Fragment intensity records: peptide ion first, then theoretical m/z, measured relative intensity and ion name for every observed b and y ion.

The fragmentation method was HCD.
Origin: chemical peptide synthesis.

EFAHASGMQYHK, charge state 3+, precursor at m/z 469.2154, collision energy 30
m/z=147.113 | abundance=50 | annotation=y1 / m/z=224.121 | abundance=8 | annotation=y3²⁺ / m/z=277.118 | abundance=10 | annotation=b2 / m/z=284.172 | abundance=90 | annotation=y2 / m/z=288.150 | abundance=10 | annotation=y4²⁺ / m/z=353.671 | abundance=20 | annotation=y5²⁺
m/z=382.181 | abundance=25 | annotation=y6²⁺ / m/z=425.697 | abundance=30 | annotation=y7²⁺ / m/z=447.235 | abundance=100 | annotation=y3 / m/z=461.216 | abundance=35 | annotation=y8²⁺ / m/z=485.214 | abundance=8 | annotation=b4 / m/z=529.745 | abundance=77 | annotation=y9²⁺
m/z=556.251 | abundance=12 | annotation=b5 / m/z=565.264 | abundance=55 | annotation=y10²⁺ / m/z=575.294 | abundance=83 | annotation=y4 / m/z=630.267 | abundance=20 | annotation=b11²⁺ / m/z=638.798 | abundance=20 | annotation=y11²⁺ / m/z=700.305 | abundance=15 | annotation=b7
m/z=706.334 | abundance=20 | annotation=y5 / m/z=763.356 | abundance=35 | annotation=y6 / m/z=831.345 | abundance=10 | annotation=b8 / m/z=850.388 | abundance=38 | annotation=y7 / m/z=921.425 | abundance=43 | annotation=y8

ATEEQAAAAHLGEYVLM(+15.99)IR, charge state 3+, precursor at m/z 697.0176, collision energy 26
m/z=173.092 | abundance=36 | annotation=b2 / m/z=175.119 | abundance=3 | annotation=y1 / m/z=288.203 | abundance=5 | annotation=y2 / m/z=302.135 | abundance=9 | annotation=b3 / m/z=405.731 | abundance=2 | annotation=y6²⁺ / m/z=431.177 | abundance=17 | annotation=b4
m/z=435.238 | abundance=5 | annotation=y3 / m/z=490.725 | abundance=3 | annotation=b10²⁺ / m/z=548.323 | abundance=17 | annotation=y4 / m/z=559.236 | abundance=11 | annotation=b5 / m/z=623.834 | abundance=18 | annotation=y10²⁺ / m/z=630.273 | abundance=10 | annotation=b6
m/z=647.391 | abundance=9 | annotation=y5 / m/z=659.353 | abundance=18 | annotation=y11²⁺ / m/z=694.871 | abundance=46 | annotation=y12²⁺ / m/z=701.310 | abundance=3 | annotation=b7 / m/z=730.390 | abundance=67 | annotation=y13²⁺ / m/z=765.909 | abundance=100 | annotation=y14²⁺
m/z=810.454 | abundance=13 | annotation=y6 / m/z=829.938 | abundance=62 | annotation=y15²⁺ / m/z=894.459 | abundance=77 | annotation=y16²⁺ / m/z=939.497 | abundance=2 | annotation=y7 / m/z=958.980 | abundance=88 | annotation=y17²⁺ / m/z=996.518 | abundance=32 | annotation=y8
m/z=1009.504 | abundance=2 | annotation=y18²⁺ / m/z=1109.602 | abundance=13 | annotation=y9 / m/z=1246.661 | abundance=5 | annotation=y10

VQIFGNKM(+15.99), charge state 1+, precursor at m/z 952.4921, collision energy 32
m/z=166.053 | abundance=7 | annotation=y1 / m/z=228.134 | abundance=100 | annotation=b2 / m/z=294.148 | abundance=33 | annotation=y2 / m/z=341.218 | abundance=54 | annotation=b3 / m/z=408.191 | abundance=20 | annotation=y3 / m/z=465.213 | abundance=36 | annotation=y4
m/z=488.287 | abundance=9 | annotation=b4 / m/z=545.308 | abundance=8 | annotation=b5 / m/z=612.281 | abundance=38 | annotation=y5 / m/z=659.351 | abundance=9 | annotation=b6 / m/z=725.365 | abundance=28 | annotation=y6 / m/z=787.446 | abundance=7 | annotation=b7

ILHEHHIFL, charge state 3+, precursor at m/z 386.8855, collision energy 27
m/z=132.102 | abundance=31 | annotation=y1 / m/z=227.175 | abundance=4 | annotation=b2 / m/z=279.170 | abundance=20 | annotation=y2 / m/z=364.234 | abundance=4 | annotation=b3 / m/z=384.201 | abundance=100 | annotation=b6²⁺ / m/z=398.211 | abundance=1 | annotation=y6²⁺
m/z=440.743 | abundance=41 | annotation=b7²⁺ / m/z=466.741 | abundance=14 | annotation=y7²⁺ / m/z=493.277 | abundance=3 | annotation=b4 / m/z=514.277 | abundance=13 | annotation=b8²⁺ / m/z=523.283 | abundance=22 | annotation=y8²⁺ / m/z=529.313 | abundance=2 | annotation=y4
m/z=630.336 | abundance=20 | annotation=b5 / m/z=666.372 | abundance=2 | annotation=y5 / m/z=767.395 | abundance=48 | annotation=b6 / m/z=795.415 | abundance=4 | annotation=y6 / m/z=880.479 | abundance=4 | annotation=b7

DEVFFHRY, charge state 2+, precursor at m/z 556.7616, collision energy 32
m/z=245.077 | abundance=100 | annotation=b2 / m/z=311.658 | abundance=5 | annotation=y4²⁺ / m/z=338.182 | abundance=13 | annotation=y2 / m/z=344.145 | abundance=26 | annotation=b3 / m/z=385.193 | abundance=19 | annotation=y5²⁺ / m/z=434.727 | abundance=14 | annotation=y6²⁺
m/z=466.225 | abundance=2 | annotation=b7²⁺ / m/z=475.241 | abundance=37 | annotation=y3 / m/z=491.214 | abundance=3 | annotation=b4 / m/z=499.248 | abundance=3 | annotation=y7²⁺ / m/z=622.310 | abundance=64 | annotation=y4 / m/z=769.378 | abundance=91 | annotation=y5
m/z=868.446 | abundance=26 | annotation=y6

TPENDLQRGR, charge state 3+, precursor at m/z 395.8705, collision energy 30
m/z=175.119 | abundance=3 | annotation=y1 / m/z=199.108 | abundance=12 | annotation=b2 / m/z=232.140 | abundance=4 | annotation=y2 / m/z=258.654 | abundance=2 | annotation=y4²⁺ / m/z=315.196 | abundance=35 | annotation=y5²⁺ / m/z=372.709 | abundance=6 | annotation=y6²⁺
m/z=429.731 | abundance=50 | annotation=y7²⁺ / m/z=494.252 | abundance=100 | annotation=y8²⁺ / m/z=542.778 | abundance=66 | annotation=y9²⁺ / m/z=557.220 | abundance=1 | annotation=b5 / m/z=629.384 | abundance=2 | annotation=y5

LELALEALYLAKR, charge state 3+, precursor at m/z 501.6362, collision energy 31
m/z=175.119 | abundance=28 | annotation=y1 / m/z=243.134 | abundance=77 | annotation=b2 / m/z=303.214 | abundance=6 | annotation=y2 / m/z=325.703 | abundance=7 | annotation=y5²⁺ / m/z=356.218 | abundance=24 | annotation=b3 / m/z=374.251 | abundance=28 | annotation=y3
m/z=382.245 | abundance=11 | annotation=y6²⁺ / m/z=417.763 | abundance=35 | annotation=y7²⁺ / m/z=427.255 | abundance=22 | annotation=b4 / m/z=482.285 | abundance=51 | annotation=y8²⁺ / m/z=487.335 | abundance=36 | annotation=y4 / m/z=538.827 | abundance=100 | annotation=y9²⁺
m/z=540.339 | abundance=4 | annotation=b5 / m/z=574.345 | abundance=5 | annotation=y10²⁺ / m/z=630.887 | abundance=5 | annotation=y11²⁺ / m/z=650.398 | abundance=82 | annotation=y5 / m/z=669.382 | abundance=5 | annotation=b6 / m/z=695.409 | abundance=3 | annotation=y12²⁺
m/z=763.482 | abundance=48 | annotation=y6 / m/z=834.520 | abundance=68 | annotation=y7 / m/z=963.562 | abundance=66 | annotation=y8 / m/z=1076.646 | abundance=23 | annotation=y9

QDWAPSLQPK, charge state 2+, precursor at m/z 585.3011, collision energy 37
m/z=147.113 | abundance=11 | annotation=y1 / m/z=244.093 | abundance=37 | annotation=b2 / m/z=244.166 | abundance=76 | annotation=y2 / m/z=335.200 | abundance=17 | annotation=y6²⁺ / m/z=372.224 | abundance=8 | annotation=y3 / m/z=430.172 | abundance=20 | annotation=b3
m/z=485.308 | abundance=9 | annotation=y4 / m/z=501.209 | abundance=3 | annotation=b4 / m/z=572.340 | abundance=18 | annotation=y5 / m/z=669.393 | abundance=100 | annotation=y6 / m/z=740.430 | abundance=22 | annotation=y7 / m/z=926.509 | abundance=9 | annotation=y8
m/z=1041.536 | abundance=3 | annotation=y9

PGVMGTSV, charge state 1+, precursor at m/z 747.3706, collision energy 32
m/z=155.081 | abundance=37 | annotation=b2 / m/z=205.118 | abundance=8 | annotation=y2 / m/z=254.150 | abundance=100 | annotation=b3 / m/z=306.166 | abundance=4 | annotation=y3 / m/z=363.187 | abundance=3 | annotation=y4 / m/z=385.190 | abundance=28 | annotation=b4
m/z=442.212 | abundance=12 | annotation=b5 / m/z=494.228 | abundance=16 | annotation=y5 / m/z=543.260 | abundance=11 | annotation=b6 / m/z=593.296 | abundance=2 | annotation=y6 / m/z=630.292 | abundance=9 | annotation=b7

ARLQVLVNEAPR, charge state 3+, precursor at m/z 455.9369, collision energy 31
m/z=175.119 | abundance=16 | annotation=y1 / m/z=235.148 | abundance=8 | annotation=b4²⁺ / m/z=272.172 | abundance=17 | annotation=y2 / m/z=284.682 | abundance=7 | annotation=b5²⁺ / m/z=293.651 | abundance=2 | annotation=y5²⁺ / m/z=341.230 | abundance=6 | annotation=b3
m/z=343.209 | abundance=31 | annotation=y3 / m/z=469.288 | abundance=42 | annotation=b4 / m/z=472.251 | abundance=23 | annotation=y4 / m/z=512.301 | abundance=3 | annotation=b9²⁺ / m/z=513.291 | abundance=1 | annotation=y9²⁺ / m/z=568.357 | abundance=100 | annotation=b5
m/z=586.294 | abundance=99 | annotation=y5 / m/z=681.441 | abundance=64 | annotation=b6 / m/z=685.363 | abundance=52 | annotation=y6 / m/z=780.509 | abundance=13 | annotation=b7 / m/z=798.447 | abundance=9 | annotation=y7 / m/z=894.552 | abundance=3 | annotation=b8

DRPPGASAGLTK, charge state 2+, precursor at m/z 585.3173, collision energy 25
m/z=147.113 | abundance=13 | annotation=y1 / m/z=248.160 | abundance=17 | annotation=y2 / m/z=272.135 | abundance=23 | annotation=b2 / m/z=405.199 | abundance=4 | annotation=b9²⁺ / m/z=418.266 | abundance=2 | annotation=y4 / m/z=449.753 | abundance=8 | annotation=y10²⁺
m/z=461.741 | abundance=3 | annotation=b10²⁺ / m/z=512.265 | abundance=10 | annotation=b11²⁺ / m/z=527.804 | abundance=100 | annotation=y11²⁺ / m/z=594.299 | abundance=3 | annotation=b6 / m/z=681.331 | abundance=3 | annotation=b7 / m/z=752.369 | abundance=4 | annotation=b8
m/z=809.390 | abundance=8 | annotation=b9 / m/z=898.499 | abundance=30 | annotation=y10 / m/z=922.474 | abundance=18 | annotation=b10 / m/z=1023.522 | abundance=13 | annotation=b11